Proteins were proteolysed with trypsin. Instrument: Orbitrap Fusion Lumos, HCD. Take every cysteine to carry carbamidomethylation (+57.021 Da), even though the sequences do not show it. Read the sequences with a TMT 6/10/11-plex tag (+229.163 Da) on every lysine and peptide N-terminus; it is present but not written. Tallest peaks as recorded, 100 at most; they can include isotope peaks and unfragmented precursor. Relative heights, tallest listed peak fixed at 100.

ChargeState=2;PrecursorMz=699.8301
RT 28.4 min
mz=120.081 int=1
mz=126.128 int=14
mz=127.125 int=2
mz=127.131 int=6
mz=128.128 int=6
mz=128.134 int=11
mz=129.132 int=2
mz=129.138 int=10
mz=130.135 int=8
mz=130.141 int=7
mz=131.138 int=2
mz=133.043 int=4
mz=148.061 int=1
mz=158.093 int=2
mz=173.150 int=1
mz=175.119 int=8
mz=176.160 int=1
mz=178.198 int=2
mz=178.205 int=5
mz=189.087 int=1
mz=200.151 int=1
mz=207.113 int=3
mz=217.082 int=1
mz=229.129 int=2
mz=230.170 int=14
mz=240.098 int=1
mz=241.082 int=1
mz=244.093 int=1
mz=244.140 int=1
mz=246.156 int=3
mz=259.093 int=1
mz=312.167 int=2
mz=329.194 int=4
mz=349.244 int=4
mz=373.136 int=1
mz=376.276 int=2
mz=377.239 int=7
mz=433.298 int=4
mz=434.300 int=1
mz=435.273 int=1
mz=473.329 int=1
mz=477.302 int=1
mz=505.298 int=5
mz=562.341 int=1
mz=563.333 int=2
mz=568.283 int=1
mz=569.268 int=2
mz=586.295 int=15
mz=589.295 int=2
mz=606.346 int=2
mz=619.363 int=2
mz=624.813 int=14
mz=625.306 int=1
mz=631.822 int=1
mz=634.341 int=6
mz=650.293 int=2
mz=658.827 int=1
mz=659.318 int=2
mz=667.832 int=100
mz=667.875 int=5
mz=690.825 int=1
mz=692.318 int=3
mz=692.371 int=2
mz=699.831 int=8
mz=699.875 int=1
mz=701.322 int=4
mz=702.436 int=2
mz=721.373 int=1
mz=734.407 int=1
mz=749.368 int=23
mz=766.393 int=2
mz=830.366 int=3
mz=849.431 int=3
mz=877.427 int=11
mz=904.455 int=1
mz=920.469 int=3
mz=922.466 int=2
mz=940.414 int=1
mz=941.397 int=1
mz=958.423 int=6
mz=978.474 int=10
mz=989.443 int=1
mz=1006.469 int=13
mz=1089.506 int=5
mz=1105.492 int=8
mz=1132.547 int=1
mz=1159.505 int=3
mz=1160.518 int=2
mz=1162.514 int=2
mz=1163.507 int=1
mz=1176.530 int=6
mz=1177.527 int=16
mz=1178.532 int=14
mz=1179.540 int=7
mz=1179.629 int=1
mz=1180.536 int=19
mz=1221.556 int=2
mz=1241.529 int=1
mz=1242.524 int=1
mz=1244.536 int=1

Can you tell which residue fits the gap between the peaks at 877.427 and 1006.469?
Difference 129.042, in line with glutamate (E) (residue mass 129.043).

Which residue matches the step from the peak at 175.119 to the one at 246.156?
That is a gap of 71.037, so it matches alanine (A) (residue mass 71.037).

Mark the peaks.
120.081 -> imm(F) | 126.128 -> tag reporter | 127.125 -> tag reporter | 127.131 -> tag reporter | 128.128 -> tag reporter | 128.134 -> tag reporter | 129.132 -> tag reporter | 129.138 -> tag reporter | 130.135 -> tag reporter | 130.141 -> tag reporter | 131.138 -> tag reporter | 158.093 -> y1-17 | 175.119 -> y1 | 229.129 -> y2-17 | 230.170 -> cleaved tag | 246.156 -> y2 | 329.194 -> y3-64 | 349.244 -> a1 | 373.136 -> internal QED | 377.239 -> b1 | 477.302 -> a2 | 505.298 -> b2 | 586.295 -> y5-64 | 606.346 -> a3 | 634.341 -> b3 | 650.293 -> y5 | 667.832 -> precursor-64^2 | 690.825 -> precursor-18^2 | 699.831 -> precursor^2 | 701.322 -> y6-64 | 721.373 -> a4 | 749.368 -> b4 | 830.366 -> y7-64 | 849.431 -> a5 | 877.427 -> b5 | 958.423 -> y8-64 | 978.474 -> a6 | 989.443 -> b6-17 | 1006.469 -> b6 | 1089.506 -> b7-64

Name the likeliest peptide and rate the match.
FQEDQEM(ox)AR (99%)

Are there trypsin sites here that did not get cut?
None present.